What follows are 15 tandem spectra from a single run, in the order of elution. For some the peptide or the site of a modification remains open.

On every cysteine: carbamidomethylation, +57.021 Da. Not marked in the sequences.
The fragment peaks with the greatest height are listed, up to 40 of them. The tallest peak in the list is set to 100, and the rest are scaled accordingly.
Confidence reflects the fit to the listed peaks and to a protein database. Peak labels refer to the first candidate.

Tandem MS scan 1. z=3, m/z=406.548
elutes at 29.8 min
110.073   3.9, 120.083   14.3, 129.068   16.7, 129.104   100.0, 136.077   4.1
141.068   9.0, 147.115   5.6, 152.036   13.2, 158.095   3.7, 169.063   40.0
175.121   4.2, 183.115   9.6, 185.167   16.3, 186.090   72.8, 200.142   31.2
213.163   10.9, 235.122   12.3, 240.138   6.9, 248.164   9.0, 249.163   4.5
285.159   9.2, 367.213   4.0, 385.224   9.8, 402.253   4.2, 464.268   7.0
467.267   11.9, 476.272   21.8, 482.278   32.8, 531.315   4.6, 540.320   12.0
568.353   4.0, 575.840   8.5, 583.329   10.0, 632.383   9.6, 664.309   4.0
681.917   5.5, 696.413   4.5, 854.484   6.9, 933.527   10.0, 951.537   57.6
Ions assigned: [(175.121, "y1+"), (402.253, "y3+"), (158.095, "y1-NH3+"), (385.224, "y3-NH3+"), (235.122, "b4-NH3++")]
Peptide call: DKEINTDNLR (60%); none of these (40%)
Precursor neutral mass: 1216.622 Da

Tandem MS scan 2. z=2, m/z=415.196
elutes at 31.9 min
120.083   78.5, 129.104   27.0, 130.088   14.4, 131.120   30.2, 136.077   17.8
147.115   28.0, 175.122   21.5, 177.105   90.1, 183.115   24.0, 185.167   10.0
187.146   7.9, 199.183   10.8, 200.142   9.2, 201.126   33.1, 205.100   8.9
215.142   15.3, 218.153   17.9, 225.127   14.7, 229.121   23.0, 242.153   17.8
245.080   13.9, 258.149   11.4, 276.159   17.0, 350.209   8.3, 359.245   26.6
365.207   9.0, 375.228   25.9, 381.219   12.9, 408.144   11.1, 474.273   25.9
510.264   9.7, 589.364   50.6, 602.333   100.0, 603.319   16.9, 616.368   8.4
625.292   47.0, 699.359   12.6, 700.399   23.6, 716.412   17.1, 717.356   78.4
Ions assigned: [(147.115, "y1+"), (218.153, "y2+"), (381.219, "y3+"), (510.264, "y4+"), (625.292, "y5+"), (205.100, "b2+"), (129.104, "y1-H2O+"), (130.088, "y1-NH3+"), (200.142, "y2-H2O+"), (201.126, "y2-NH3+"), (177.105, "a2+"), (408.144, "internal DEY"), (120.083, "imm F"), (136.077, "imm Y")]
Peptide call: GFDEYAK (99%)
Modified residues: none; Elemental formula: C38H52N8O13; Species: Carnobacterium maltaromaticum; Precursor neutral mass: 828.377 Da

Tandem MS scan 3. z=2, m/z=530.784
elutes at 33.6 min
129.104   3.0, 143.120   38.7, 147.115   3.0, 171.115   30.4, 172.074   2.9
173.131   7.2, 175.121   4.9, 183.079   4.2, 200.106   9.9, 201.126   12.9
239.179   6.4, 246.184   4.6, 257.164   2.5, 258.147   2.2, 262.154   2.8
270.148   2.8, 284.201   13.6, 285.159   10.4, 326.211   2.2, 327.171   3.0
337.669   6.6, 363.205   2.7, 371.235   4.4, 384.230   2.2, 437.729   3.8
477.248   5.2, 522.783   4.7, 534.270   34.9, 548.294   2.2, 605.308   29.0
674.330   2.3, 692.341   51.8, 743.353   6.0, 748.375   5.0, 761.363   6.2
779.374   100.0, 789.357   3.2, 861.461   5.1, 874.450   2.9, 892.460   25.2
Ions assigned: [(147.115, "y1+"), (548.294, "y4+"), (748.375, "y6+"), (861.461, "y7+"), (200.106, "b2+"), (384.230, "b4+"), (129.104, "y1-H2O+"), (257.164, "y2-H2O+"), (258.147, "y2-NH3+"), (183.079, "b2-NH3+")]
Peptide call: AQIAELCQK (90%)
Modified residues: only the fixed ones; Elemental formula: C44H77N13O15S; Species: Carnobacterium maltaromaticum; Precursor neutral mass: 1059.553 Da

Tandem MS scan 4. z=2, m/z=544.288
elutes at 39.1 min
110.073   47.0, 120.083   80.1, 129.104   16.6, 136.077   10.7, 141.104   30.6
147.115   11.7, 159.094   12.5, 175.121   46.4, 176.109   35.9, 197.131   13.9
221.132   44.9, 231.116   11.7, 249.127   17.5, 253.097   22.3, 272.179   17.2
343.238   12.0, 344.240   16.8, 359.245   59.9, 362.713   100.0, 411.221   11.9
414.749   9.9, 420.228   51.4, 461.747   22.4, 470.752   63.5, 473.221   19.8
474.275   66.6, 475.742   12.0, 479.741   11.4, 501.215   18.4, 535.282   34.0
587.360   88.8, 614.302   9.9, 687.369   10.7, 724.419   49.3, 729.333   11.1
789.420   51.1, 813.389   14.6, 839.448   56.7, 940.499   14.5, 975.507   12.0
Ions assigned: [(175.121, "y1+"), (359.245, "y3+"), (474.275, "y4+"), (587.360, "y5+"), (724.419, "y6+"), (362.713, "y6++"), (839.448, "y7+"), (420.228, "y7++"), (940.499, "y8+"), (470.752, "y8++"), (249.127, "b2+"), (501.215, "b4+"), (614.302, "b5+"), (729.333, "b6+"), (411.221, "y7-H2O++"), (461.747, "y8-H2O++"), (231.116, "b2-H2O+"), (221.132, "a2+"), (473.221, "a4+"), (535.282, "prec-H2O++"), (253.097, "internal DH"), (110.073, "imm H"), (120.083, "imm F")]
Peptide call: FTDHLDALR (99%)
Modified residues: none; Elemental formula: C48H74N14O15; Species: Carnobacterium maltaromaticum; Precursor neutral mass: 1086.561 Da

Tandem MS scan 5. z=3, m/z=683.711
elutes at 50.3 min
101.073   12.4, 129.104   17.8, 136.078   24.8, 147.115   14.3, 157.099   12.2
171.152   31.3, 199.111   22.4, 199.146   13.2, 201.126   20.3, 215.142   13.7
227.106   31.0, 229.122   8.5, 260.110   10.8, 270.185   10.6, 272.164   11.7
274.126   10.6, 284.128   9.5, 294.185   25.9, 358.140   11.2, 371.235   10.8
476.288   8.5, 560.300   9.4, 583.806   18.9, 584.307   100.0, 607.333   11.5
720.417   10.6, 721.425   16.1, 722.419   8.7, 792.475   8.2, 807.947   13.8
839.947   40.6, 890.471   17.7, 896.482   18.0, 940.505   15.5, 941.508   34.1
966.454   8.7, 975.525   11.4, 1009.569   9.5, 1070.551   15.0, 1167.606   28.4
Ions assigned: [(147.115, "y1+"), (294.185, "y2+"), (792.475, "y7+"), (839.947, "y14++"), (890.471, "y15++"), (975.525, "y17++"), (157.099, "b2+"), (270.185, "b3+"), (371.235, "b4+"), (807.947, "y14-CH4SO++"), (129.104, "a2+"), (272.164, "internal GIT"), (101.073, "imm Q"), (136.078, "imm Y")]
Peptide call: VGITPLQHM[+15.9949]TYASQLVFK (90%)
Modified residues: oxidation on M9; Elemental formula: C94H149N23O26S; Species: Carnobacterium maltaromaticum; Precursor neutral mass: 2048.111 Da

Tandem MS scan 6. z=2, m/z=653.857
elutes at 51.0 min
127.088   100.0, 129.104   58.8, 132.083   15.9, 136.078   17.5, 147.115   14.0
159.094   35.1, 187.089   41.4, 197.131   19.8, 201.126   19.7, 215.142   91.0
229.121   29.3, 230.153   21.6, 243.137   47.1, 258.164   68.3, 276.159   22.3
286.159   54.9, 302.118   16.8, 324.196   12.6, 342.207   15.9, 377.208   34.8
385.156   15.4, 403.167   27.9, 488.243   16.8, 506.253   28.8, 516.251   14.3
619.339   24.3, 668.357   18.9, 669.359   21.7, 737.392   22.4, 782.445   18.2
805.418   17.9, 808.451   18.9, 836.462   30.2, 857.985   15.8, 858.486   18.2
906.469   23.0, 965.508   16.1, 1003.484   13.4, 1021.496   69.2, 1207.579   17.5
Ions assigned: [(147.115, "y1+"), (737.392, "y6+"), (836.462, "y7+"), (965.508, "y8+"), (229.121, "b2+"), (342.207, "b3+"), (129.104, "y1-H2O+"), (324.196, "b3-H2O+"), (201.126, "a2+"), (136.078, "imm Y")]
Peptide call: LDLEVEANYIK (90%)
Modified residues: none; Elemental formula: C59H95N13O20; Species: Carnobacterium maltaromaticum; Precursor neutral mass: 1305.699 Da
Further peaks fit a co-eluting peptide: VWDTWIETKE [z=2] - y2+ 276.159, b2+ 286.159, y3+ 377.208, y4+ 506.253, y5+ 619.339, y6+ 805.418, y7+ 906.469, y8+ 1021.496, y9+ 1207.579

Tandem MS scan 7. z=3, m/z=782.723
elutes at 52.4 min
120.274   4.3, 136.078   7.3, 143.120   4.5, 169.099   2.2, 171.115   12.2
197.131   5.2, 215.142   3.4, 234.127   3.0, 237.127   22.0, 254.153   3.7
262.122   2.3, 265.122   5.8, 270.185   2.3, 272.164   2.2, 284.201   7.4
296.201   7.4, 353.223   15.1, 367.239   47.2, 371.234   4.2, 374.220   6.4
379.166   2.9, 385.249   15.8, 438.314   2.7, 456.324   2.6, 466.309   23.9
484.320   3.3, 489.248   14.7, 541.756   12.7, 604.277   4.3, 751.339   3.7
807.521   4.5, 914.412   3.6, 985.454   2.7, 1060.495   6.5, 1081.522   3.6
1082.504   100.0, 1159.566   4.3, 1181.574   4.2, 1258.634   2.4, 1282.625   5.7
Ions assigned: [(1060.495, "y9+"), (1159.566, "y10+"), (1258.634, "y11+"), (265.122, "b2+"), (379.166, "b3+"), (985.454, "y8-H2O+"), (237.127, "a2+"), (136.078, "imm Y")]
Peptide call: TYNFAQSLYVVGNEQSNHFK (90%)
Modified residues: none; Elemental formula: C106H152N28O33; Species: Carnobacterium maltaromaticum; Precursor neutral mass: 2345.147 Da

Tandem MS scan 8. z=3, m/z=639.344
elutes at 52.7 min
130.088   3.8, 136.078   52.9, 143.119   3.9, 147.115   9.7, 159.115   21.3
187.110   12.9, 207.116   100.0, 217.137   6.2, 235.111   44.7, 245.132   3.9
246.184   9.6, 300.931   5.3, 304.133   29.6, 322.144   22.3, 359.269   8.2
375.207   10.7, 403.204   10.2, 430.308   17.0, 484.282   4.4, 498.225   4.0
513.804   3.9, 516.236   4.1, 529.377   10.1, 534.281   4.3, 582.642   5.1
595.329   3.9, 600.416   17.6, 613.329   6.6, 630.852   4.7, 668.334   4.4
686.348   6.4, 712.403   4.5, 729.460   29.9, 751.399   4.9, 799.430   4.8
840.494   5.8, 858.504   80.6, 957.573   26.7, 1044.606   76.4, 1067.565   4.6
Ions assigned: [(1067.565, "y9+"), (534.281, "y9++"), (751.399, "y13++"), (143.119, "a2+"), (136.078, "imm Y")]
Peptide call: GIPFYGITPHVSTLEER (60%); none of these (40%)
Precursor neutral mass: 1915.010 Da

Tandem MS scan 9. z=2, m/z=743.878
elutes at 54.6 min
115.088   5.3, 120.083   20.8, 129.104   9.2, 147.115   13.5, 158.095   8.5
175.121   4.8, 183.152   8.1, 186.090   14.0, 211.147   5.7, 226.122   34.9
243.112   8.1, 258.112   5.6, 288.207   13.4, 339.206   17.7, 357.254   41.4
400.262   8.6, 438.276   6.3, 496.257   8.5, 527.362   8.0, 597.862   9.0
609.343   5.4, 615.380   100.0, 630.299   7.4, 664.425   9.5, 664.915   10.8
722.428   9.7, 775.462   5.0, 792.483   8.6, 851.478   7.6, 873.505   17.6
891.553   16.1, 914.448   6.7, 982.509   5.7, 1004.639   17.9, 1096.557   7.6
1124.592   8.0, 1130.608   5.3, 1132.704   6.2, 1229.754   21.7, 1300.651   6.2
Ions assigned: [(175.121, "y1+"), (496.257, "y4+"), (609.343, "y5+"), (722.428, "y6+"), (851.478, "y7+"), (982.509, "y8+"), (1096.557, "y9+"), (1300.651, "y11+"), (186.090, "b2+"), (243.112, "b3+"), (158.095, "a2+"), (120.083, "imm F")]
Peptide call: NAGFNMELISAYR via the M+1 peak (90%)
Modified residues: none; Elemental formula: C65H100N18O20S; Precursor neutral mass: 1485.741 Da (M+1 peak)

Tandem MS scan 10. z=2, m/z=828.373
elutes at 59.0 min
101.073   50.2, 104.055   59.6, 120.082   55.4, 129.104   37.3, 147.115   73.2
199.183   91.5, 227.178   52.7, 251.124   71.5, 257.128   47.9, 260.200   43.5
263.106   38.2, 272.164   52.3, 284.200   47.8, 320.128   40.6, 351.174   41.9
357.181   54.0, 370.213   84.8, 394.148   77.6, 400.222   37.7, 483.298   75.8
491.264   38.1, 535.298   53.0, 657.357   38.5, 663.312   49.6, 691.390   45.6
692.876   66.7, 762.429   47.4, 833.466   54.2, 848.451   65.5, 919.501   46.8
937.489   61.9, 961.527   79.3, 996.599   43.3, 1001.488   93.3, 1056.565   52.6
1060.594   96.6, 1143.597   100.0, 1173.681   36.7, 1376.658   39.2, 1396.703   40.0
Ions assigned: [(147.115, "y1+"), (1001.488, "y9+"), (394.148, "b3+"), (251.124, "a2+"), (104.055, "imm M"), (120.082, "imm F")]
Peptide call: MFDFNPYAAFGM[+15.9949]TK (60%); none of these (40%)
Precursor neutral mass: 1654.731 Da

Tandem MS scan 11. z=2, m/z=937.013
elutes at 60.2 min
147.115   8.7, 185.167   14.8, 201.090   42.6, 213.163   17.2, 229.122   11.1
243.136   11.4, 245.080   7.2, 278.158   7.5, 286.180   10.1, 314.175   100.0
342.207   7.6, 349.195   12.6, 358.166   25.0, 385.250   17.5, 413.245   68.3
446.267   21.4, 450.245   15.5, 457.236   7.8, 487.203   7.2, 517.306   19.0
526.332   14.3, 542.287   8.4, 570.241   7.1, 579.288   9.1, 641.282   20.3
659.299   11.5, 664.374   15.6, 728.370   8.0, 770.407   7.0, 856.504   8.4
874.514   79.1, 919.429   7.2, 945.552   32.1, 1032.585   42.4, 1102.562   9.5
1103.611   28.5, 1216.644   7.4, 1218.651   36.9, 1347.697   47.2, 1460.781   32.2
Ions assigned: [(147.115, "y1+"), (446.267, "y4+"), (517.306, "y5+"), (664.374, "y6+"), (874.514, "y8+"), (945.552, "y9+"), (1032.585, "y10+"), (1218.651, "y12+"), (1347.697, "y13+"), (1460.781, "y14+"), (201.090, "b2+"), (314.175, "b3+"), (413.245, "b4+"), (526.332, "b5+"), (770.407, "b7+"), (856.504, "y8-H2O+"), (286.180, "a3+"), (385.250, "a4+"), (185.167, "internal IV-CO"), (213.163, "internal IV"), (243.136, "internal EI"), (245.080, "internal ED"), (342.207, "internal EIV"), (358.166, "internal IED"), (457.236, "internal VIED")]
Peptide call: AEIVIEDASAPLFAGLEK (99%)
Modified residues: none; Elemental formula: C85H137N19O28; Species: Carnobacterium maltaromaticum; Precursor neutral mass: 1872.011 Da

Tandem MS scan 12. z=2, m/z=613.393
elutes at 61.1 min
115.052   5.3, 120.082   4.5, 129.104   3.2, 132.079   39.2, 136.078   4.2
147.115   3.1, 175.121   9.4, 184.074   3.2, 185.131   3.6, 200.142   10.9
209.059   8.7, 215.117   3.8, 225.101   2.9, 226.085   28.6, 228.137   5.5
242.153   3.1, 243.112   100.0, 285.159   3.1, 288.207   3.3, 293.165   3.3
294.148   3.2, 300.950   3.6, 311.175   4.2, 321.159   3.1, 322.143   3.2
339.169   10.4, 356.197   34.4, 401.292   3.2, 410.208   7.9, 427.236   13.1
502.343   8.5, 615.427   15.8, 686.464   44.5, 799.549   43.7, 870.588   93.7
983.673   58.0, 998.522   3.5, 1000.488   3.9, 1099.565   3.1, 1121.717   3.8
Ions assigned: [(175.121, "y1+"), (288.207, "y2+"), (401.292, "y3+"), (502.343, "y4+"), (615.427, "y5+"), (686.464, "y6+"), (799.549, "y7+"), (870.588, "y8+"), (983.673, "y9+"), (243.112, "b2+"), (356.197, "b3+"), (427.236, "b4+"), (225.101, "b2-H2O+"), (226.085, "b2-NH3+"), (339.169, "b3-NH3+"), (410.208, "b4-NH3+"), (215.117, "a2+"), (185.131, "internal IA"), (242.153, "internal QI")]
Peptide call: NQIAIALTLLR (99%)
Modified residues: none; Elemental formula: C55H100N16O15; Precursor neutral mass: 1224.771 Da

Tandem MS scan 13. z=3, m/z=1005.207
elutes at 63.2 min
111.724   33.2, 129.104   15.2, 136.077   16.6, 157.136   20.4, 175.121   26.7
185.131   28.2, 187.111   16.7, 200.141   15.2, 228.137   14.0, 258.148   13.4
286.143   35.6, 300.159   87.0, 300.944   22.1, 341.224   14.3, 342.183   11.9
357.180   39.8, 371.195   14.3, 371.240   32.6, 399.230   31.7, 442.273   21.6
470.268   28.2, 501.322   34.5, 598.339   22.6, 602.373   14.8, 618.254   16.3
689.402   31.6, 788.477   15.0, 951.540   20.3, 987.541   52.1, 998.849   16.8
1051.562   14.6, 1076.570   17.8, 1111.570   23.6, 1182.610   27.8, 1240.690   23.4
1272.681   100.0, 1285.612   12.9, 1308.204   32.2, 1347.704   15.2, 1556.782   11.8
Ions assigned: [(1347.704, "y12+"), (1051.562, "y19++"), (1272.681, "y23++"), (1308.204, "y24++"), (185.131, "b2+"), (300.159, "b3+"), (399.230, "b4+"), (470.268, "b5+"), (129.104, "y1-H2O+"), (258.148, "y2-NH3+"), (1240.690, "y23-CH4SO++"), (987.541, "b19-H2O++"), (157.136, "a2+"), (442.273, "a5+"), (286.143, "internal ADV"), (357.180, "internal ADVA")]
Peptide call: LADVAPTMLDLLGVEKPVEM[+15.9949]TGESLIQK (60%); none of these (40%)
Precursor neutral mass: 3012.599 Da

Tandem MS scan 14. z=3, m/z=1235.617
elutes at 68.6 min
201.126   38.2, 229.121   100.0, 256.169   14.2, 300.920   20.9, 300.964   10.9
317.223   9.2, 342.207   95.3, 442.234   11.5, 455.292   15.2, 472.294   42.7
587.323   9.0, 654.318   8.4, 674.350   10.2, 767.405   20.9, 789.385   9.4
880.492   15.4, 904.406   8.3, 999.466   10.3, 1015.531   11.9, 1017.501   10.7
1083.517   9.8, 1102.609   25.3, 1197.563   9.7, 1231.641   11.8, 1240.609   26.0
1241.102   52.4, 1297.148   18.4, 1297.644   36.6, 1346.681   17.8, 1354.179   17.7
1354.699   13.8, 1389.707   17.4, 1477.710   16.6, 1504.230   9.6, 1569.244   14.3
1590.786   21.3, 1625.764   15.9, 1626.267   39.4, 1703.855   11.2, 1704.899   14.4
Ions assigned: [(317.223, "y3+"), (674.350, "y6+"), (789.385, "y7+"), (904.406, "y8+"), (1017.501, "y18++"), (1240.609, "y22++"), (1297.148, "y23++"), (1504.230, "y27++"), (1625.764, "y29++"), (229.121, "b2+"), (342.207, "b3+"), (455.292, "b4+"), (999.466, "b9+"), (201.126, "a2+"), (1241.102, "y22++ M+1"), (1297.644, "y23++ M+1"), (1626.267, "y29++ M+1")]
Peptide call: DLIINEDDALISDLMSERPVFVTVDDDQNDVAK (90%)
Modified residues: none; Elemental formula: C158H254N40O60S; Species: Carnobacterium maltaromaticum; Precursor neutral mass: 3703.829 Da

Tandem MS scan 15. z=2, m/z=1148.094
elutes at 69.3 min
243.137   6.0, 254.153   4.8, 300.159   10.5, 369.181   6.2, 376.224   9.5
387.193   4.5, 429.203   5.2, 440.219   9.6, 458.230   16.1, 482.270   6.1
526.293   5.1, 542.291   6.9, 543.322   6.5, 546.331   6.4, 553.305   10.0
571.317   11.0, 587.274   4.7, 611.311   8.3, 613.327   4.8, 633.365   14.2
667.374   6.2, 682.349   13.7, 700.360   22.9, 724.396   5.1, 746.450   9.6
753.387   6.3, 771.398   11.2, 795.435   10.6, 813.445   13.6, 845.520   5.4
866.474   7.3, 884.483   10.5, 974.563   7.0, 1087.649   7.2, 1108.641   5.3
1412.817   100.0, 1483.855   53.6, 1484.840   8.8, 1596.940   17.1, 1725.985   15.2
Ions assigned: none
Peptide call: DIDYVVQEGEVLIVDQFTGR (55%); LADENLIPDAYENLYGQTKK (10%); none of these (35%)
The fragments do not clearly separate these candidates.
Precursor neutral mass: 2294.173 Da

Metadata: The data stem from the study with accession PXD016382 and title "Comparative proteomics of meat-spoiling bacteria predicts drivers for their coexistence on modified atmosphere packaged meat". Sample conditions: material: bacterial cells; medium: meat simulation medium; time: exponential growth phase. Digestion was done with trypsin. Acquisition: HCD on Q Exactive HF-X.